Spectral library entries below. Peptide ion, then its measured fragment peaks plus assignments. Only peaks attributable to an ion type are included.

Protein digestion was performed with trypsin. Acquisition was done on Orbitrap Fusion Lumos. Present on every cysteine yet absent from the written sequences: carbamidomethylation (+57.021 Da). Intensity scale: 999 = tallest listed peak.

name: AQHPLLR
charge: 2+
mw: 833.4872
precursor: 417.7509
#MZ  abundance  annotation
498.34  999  y4
635.40  462  y5
110.07  438  Imm-H
175.12  335  y1
319.15  103  b3-H2O
337.16  95  b3
183.08  79  b2-NH3
481.31  77  y4-NH3
158.09  68  y1-NH3
211.14  52  internal PL
200.10  50  b2
288.20  45  y2
401.28  41  y3
271.18  41  y2-NH3
249.67  38  y4^2
373.72  31  y6-NH3^2
235.12  29  internal HP
618.38  27  y5-NH3
183.15  25  internal PL-CO
480.33  20  y4-H2O
112.09  17  Imm-R-NH3
Probability: 99%

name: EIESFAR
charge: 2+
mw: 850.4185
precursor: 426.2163
#MZ  abundance  annotation
609.30  999  y5
480.26  812  y4
215.14  598  a2
591.29  416  y5-H2O
175.12  325  y1
246.16  287  y2
393.22  270  y3
102.05  239  a1
120.08  190  Imm-F
229.13  127  y2-NH3
225.12  99  b2-H2O
199.07  72  internal ES-H2O
346.14  66  internal ESF-H2O
158.09  63  y1-NH3
376.20  62  y3-NH3
207.11  53  internal SF-CO
243.13  43  b2
235.11  42  internal SF
722.38  39  y6
219.11  30  internal FA
463.23  30  y4-NH3
217.08  30  internal ES
462.24  26  y4-H2O
354.17  20  b3-H2O
364.15  20  internal ESF
306.14  19  internal SFA
112.09  16  Imm-R-NH3
189.09  13  internal ES-CO
191.12  13  internal FA-CO
441.20  12  b4-H2O
240.63  11  y4^2
157.11  11  y1-H2O
Probability: 99%

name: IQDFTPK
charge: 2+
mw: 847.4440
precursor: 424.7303
#MZ  abundance  annotation
244.16  999  y2
607.31  364  y5
718.34  348  y6-NH3
717.35  188  y6-H2O
226.15  168  y2-H2O
120.08  163  Imm-F
345.21  155  y3
492.28  133  y4
129.10  112  y1-H2O
147.11  105  y1
242.15  83  b2
225.12  76  b2-NH3
391.16  75  internal QDF
492.21  67  internal QDFT
589.30  52  y5-H2O
346.14  37  internal DFT-H2O
130.09  34  y1-NH3
364.15  34  internal DFT
101.07  34  Imm-Q
327.20  26  y3-H2O
Probability: 99%